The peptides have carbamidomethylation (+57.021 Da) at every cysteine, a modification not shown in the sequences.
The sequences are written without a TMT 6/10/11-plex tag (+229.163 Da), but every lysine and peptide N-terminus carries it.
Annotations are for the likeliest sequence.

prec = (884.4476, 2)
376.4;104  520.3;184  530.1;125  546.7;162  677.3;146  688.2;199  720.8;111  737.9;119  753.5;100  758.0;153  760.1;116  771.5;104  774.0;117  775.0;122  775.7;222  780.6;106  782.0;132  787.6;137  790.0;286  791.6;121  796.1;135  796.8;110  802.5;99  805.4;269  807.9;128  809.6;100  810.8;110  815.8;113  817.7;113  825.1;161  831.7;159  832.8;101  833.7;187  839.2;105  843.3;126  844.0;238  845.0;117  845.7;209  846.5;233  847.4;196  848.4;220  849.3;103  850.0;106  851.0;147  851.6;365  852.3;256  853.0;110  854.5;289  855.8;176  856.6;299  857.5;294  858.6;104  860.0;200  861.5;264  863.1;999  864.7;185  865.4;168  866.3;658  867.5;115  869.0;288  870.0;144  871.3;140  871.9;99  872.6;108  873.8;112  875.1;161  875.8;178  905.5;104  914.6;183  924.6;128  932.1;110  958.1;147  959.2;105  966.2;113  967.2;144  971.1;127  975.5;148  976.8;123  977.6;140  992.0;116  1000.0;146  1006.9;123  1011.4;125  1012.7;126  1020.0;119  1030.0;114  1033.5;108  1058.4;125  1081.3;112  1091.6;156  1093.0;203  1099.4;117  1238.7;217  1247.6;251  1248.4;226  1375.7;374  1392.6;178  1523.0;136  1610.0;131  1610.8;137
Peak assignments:
- 1375.7: y12
- 846.5: y8
- 1238.7: y11
- 875.8: precursor-18^2
- 1091.6: y10
- 677.3: b3
- 977.6: y9
- 791.6: b4
- 905.5: b5-17
Sequence: YHFNMGLLMGEAR (probable)
Elemental formula: C76[13C]4H123N20[15N]O20S2; Monoisotopic mass: 1766.8799 Da; Error: +0.4 ppm; Backbone bonds with an ion: 5 of 12; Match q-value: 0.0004; Protein's organism: Homo sapiens; Order not shown by the fragments: G6-R13

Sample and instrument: The biological source of the sample is Homo sapiens. Sample conditions: material: cells; health: high grade serous ovarian cancer; extract: acetyl-lysine peptide enrichment (acetylome); multiplexed conditions: cell line pairs (platinum-sensitive and resistant), carboplatin 8 h, 24 h or vehicle, plus bridge channel. Enzyme: trypsin. Recorded with CID fragmentation (instrument: Orbitrap Fusion). The fragment scans are low resolution (about ±0.5 m/z).